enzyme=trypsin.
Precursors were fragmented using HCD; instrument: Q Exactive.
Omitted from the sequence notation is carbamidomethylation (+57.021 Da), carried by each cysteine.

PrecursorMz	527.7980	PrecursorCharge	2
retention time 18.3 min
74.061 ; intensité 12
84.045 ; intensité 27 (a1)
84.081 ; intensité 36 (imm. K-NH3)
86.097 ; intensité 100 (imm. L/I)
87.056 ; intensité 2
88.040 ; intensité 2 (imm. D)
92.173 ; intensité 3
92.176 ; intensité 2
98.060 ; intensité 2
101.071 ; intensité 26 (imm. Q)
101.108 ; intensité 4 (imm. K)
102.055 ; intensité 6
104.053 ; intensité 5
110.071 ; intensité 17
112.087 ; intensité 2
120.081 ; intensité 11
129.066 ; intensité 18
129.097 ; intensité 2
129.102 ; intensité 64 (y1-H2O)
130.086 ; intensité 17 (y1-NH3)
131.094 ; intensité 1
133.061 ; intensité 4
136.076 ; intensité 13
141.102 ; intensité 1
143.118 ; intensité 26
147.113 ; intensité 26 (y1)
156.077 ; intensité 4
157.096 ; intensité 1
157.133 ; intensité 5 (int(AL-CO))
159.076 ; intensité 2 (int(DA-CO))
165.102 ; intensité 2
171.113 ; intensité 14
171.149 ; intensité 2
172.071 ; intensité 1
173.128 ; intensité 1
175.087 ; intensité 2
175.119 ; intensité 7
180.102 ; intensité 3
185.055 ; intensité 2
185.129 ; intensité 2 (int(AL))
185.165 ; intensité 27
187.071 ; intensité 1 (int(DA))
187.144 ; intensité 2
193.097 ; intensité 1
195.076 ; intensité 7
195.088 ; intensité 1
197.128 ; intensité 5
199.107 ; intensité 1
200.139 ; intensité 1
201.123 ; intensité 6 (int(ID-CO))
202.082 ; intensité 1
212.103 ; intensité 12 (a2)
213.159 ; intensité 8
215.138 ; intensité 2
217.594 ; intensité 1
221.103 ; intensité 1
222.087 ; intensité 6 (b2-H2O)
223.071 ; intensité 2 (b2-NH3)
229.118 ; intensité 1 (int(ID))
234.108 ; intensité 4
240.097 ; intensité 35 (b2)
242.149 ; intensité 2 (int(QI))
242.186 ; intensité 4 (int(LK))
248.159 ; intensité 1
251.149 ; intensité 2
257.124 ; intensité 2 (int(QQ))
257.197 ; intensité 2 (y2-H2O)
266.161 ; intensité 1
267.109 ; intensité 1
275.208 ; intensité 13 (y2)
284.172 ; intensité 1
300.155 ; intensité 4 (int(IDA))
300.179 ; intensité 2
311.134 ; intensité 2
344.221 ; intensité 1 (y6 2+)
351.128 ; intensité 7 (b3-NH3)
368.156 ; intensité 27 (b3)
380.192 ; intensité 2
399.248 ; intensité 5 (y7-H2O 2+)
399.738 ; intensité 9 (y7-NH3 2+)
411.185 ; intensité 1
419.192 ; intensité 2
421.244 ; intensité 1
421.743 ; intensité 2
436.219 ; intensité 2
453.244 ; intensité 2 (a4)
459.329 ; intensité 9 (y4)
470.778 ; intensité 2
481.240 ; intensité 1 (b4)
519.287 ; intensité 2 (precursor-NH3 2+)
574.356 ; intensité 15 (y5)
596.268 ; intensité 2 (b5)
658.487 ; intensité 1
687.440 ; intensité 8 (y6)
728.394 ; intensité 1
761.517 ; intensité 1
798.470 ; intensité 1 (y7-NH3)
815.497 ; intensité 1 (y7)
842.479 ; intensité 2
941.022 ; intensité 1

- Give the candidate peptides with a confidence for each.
  [Gln->pyro-Glu]-QQQIDALKK
Conf.: 0.99
Alternative assignments: none close

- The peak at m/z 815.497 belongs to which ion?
  Assignment for m/z 815.497: y7, i.e. the last 7 residues (QIDALKK), charge 1+.